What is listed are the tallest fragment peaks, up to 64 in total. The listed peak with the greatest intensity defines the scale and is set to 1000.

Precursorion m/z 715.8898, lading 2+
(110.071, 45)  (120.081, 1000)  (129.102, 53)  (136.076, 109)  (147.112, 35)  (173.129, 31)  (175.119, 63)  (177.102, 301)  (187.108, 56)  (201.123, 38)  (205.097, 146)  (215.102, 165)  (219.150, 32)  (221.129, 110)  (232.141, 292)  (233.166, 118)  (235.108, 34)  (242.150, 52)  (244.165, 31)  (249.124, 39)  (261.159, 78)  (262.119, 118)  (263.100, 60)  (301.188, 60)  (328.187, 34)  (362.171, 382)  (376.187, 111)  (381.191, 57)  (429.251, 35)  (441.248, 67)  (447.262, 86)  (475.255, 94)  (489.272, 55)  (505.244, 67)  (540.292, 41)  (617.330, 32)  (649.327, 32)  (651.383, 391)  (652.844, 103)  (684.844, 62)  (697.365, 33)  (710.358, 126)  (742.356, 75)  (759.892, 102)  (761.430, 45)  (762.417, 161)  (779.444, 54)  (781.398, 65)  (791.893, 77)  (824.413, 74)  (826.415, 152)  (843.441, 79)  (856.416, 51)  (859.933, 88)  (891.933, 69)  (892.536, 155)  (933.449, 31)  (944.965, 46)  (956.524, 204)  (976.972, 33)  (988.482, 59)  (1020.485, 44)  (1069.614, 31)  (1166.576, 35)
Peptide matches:
* VDFILQPLGM[Oxidation]GPK, probability 0.99
PTMs: oxidation on M10 | Chemical formula: C66H107N15O18S | Share of listed intensity explained: 48% | Bond coverage: 8 of 12 | Protein: Carboxypeptidase Z (CPZ, Q66K79) | Location: 577-589 | Protein's organism: Homo sapiens | Observed mass: 1429.765 Da
Annotation:
120.08  imm(F)
651.38  y7-CH4SO
362.17  b3
956.52  y9
215.10  b2
826.42  y8-NH3
376.19  int DFI
475.26  b4
447.26  a4
843.44  y8
441.25  y5-CH4SO
505.24  y5
301.19  y3
187.11  a2
489.27  int DFIL
779.44  y8-CH4SO
129.10  y1-H2O
147.11  y1
1069.61  y10
244.17  y2

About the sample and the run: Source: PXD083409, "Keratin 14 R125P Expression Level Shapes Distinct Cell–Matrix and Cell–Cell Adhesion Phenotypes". Origin (species): Homo sapiens. The sample: material: integrin adhesion complexes from keratinocytes; time: 72 h culture; extract: DTBP-crosslinked integrin adhesion complex isolation, in-gel trypsin digestion. Enzyme used for proteolysis: trypsin. Instrument = Q Exactive HF.